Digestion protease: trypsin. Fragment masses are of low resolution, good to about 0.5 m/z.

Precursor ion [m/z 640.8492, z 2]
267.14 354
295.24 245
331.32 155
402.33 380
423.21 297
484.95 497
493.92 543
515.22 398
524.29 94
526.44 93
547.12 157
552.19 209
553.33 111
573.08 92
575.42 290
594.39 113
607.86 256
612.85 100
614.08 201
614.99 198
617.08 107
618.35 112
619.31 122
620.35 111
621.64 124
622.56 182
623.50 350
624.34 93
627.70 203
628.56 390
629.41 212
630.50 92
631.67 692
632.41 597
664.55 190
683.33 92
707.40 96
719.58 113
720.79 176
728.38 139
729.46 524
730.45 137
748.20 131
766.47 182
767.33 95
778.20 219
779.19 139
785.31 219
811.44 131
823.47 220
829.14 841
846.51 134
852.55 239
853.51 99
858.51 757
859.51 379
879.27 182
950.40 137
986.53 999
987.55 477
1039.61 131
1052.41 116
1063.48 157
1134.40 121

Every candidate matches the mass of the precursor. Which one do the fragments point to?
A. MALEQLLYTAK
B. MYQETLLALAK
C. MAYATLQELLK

Chosen: B (MYQETLLALAK).

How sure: 99%
Labelled peaks: 331.32 (y3), 402.33 (y4), 515.22 (y5), 628.56 (y6), 729.46 (y7), 858.51 (y8), 986.53 (y9), 493.92 (y9++), 575.42 (y10++), 295.24 (b2), 423.21 (b3), 552.19 (b4), 766.47 (b6), 879.27 (b7), 950.40 (b8), 1063.48 (b9), 1134.40 (b10), 267.14 (a2), 524.29 (a4), 631.67 (prec-H2O++), 629.41 (y6 iso1), 730.45 (y7 iso1), 767.33 (b6 iso1), 859.51 (y8 iso1), 987.55 (y9 iso1)